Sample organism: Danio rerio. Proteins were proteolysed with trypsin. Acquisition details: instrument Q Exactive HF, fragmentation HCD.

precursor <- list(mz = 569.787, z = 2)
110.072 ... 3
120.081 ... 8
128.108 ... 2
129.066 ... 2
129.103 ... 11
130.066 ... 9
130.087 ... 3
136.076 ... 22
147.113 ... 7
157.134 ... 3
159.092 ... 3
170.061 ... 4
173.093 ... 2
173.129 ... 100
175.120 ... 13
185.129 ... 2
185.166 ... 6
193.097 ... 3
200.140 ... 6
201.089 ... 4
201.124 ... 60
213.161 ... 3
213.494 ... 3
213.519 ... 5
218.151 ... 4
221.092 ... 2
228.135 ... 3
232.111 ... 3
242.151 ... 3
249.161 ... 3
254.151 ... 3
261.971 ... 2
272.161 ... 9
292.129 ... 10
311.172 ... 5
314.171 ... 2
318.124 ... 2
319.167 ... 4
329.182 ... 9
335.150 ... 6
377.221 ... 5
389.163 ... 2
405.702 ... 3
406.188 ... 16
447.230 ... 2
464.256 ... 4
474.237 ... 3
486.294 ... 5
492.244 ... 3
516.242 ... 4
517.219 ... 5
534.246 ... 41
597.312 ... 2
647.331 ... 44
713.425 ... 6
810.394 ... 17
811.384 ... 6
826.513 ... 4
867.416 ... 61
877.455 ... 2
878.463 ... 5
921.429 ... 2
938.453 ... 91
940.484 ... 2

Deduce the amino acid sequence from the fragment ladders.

With a charge of 2+, the precursor at m/z 569.787 amounts to 1137.559 Da as a neutral molecule.

y ions read from the C-terminal end; the starting point is water plus a proton (19.018):
y1 175.120: +156.102 = R
y2 335.150: +160.030 = C(+57.02)
y3 406.188: +71.038 = A
y4 534.246: +128.058 = Q
y5 647.331: +113.085 = L/I
y6 810.394: +163.063 = Y
y7 867.416: +57.022 = G
y8 938.453: +71.037 = A
Last y ion to whole peptide (MH+): 200.11 = possibly L/I + S, or T + V (order not shown)

b fragments, read from the N-terminus, starting with one proton (1.007):
b2 201.124: +200.117 = possibly L/I + S, or T + V (order not shown)
b3 272.161: +71.037 = A
b4 329.182: +57.021 = G
b5 492.244: +163.062 = Y

Reading, N- to C-terminus: {200.117}AGYLQAC[Carbamidomethyl]R (unresolved stretches are given as masses). Any L could be I.

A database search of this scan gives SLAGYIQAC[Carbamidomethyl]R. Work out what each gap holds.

200.117 Da is SL, whose residues add up to 200.116.
The peptide's calculated mass is 1137.560 Da.

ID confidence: confident, 99%
Assigned peaks:
175.12,y1
335.15,y2
406.19,y3
534.25,y4
647.33,y5
810.39,y6
405.70,y6(2+)
867.42,y7
938.45,y8
201.12,b2
272.16,b3
329.18,b4
492.24,b5
318.12,y2-NH3
389.16,y3-NH3
517.22,y4-NH3
921.43,y8-NH3
254.15,b3-H2O
311.17,b4-H2O
474.24,b5-H2O
173.13,a2
129.07,internal-AG
157.13,internal-LA-CO
185.13,internal-LA
193.10,internal-GY-CO
221.09,internal-GY
242.15,internal-IQ
292.13,internal-AGY
136.08,Y immonium